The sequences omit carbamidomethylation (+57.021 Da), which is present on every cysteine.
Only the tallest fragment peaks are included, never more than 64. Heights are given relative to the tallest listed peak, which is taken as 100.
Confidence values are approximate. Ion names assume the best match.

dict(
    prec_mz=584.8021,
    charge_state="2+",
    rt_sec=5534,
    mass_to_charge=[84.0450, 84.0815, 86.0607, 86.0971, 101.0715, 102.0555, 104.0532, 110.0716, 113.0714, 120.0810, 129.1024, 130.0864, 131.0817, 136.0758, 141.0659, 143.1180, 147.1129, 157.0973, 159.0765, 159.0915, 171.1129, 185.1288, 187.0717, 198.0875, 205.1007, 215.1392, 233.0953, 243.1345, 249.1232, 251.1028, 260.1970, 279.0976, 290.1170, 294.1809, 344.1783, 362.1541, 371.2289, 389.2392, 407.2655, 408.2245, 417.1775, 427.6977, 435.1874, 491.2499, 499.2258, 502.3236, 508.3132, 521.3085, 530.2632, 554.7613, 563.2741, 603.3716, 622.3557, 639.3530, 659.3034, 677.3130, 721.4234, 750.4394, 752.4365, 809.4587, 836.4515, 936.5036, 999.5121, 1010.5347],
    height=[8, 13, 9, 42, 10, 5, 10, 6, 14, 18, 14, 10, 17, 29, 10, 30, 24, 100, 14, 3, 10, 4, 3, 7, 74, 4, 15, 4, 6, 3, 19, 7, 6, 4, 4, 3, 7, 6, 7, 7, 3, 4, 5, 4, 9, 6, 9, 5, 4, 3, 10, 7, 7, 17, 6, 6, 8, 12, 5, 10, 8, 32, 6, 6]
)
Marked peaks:
ion	m/z
y1	147.1129
y2	260.1970
y3	407.2655
y4	508.3132
y5	639.3530
y6	752.4365
y7	809.4587
y10	1010.5347
b2	159.0765
b6	417.1775
y1-H2O	129.1024
y1-NH3	130.0864
b2-H2O	141.0659
b3-H2O	198.0875
a2	131.0817
Imm-K-NH3	84.0815
Imm-L/I	86.0971
Imm-M	104.0532
Imm-F	120.0810
Match: GTGGSGIMTFLK (high) or TMGEFTLEIK (very low)
PTMs: none; Molecular formula: C51H85N13O16S; Calculated mass: 1167.5958 Da; Matched intensity: 33%; Bonds covered: 8 of 11; Protein match: Indoleamine 2,3-dioxygenase 1 (ido1, A0A8C4HA77); Residues: 386-397; Species: Dicentrarchus labrax; Precursor neutral mass: 1167.590 Da; Residues whose order the peaks leave open: G1-T2, G3-S5
Another precursor seems to contribute: AVYDVTLNFK [z=2] - b2 171.1129, y2 294.1809, y3 408.2245, y4 521.3085, y5 622.3557, y6 721.4234, y7 836.4515, y8 999.5121

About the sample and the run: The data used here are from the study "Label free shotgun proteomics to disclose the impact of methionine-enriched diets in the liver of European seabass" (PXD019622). The origin of the sample is Dicentrarchus labrax. Experimental condition: material: liver; time: 85 days of feeding. The proteins had been digested by trypsin. For these measurements the instrument was Q Exactive.